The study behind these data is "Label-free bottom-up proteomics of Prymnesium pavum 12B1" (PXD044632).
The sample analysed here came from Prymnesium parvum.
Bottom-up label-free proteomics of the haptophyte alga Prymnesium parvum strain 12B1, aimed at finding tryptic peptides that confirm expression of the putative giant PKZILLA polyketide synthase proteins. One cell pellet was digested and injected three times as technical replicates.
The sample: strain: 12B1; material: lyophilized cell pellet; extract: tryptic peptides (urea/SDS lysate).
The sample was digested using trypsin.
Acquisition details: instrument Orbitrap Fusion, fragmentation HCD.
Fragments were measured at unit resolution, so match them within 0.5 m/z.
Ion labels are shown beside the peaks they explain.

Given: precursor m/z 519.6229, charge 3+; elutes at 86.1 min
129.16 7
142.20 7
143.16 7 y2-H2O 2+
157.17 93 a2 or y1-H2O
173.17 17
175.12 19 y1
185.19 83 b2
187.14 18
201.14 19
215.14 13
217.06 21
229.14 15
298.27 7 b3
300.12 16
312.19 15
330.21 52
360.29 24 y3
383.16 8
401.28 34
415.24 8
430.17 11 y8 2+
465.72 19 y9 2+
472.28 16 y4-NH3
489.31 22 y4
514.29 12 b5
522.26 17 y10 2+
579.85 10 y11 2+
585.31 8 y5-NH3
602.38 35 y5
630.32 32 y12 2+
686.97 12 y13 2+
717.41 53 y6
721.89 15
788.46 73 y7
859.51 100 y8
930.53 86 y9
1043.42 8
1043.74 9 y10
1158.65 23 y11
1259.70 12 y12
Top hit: LAITDLAAADIEGKR - 99%
Calculated monoisotopic mass: 1555.8570 Da
Intensity explained: 74%
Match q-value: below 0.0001
Order not fixed by the main ion series: L1-A2, G13-K14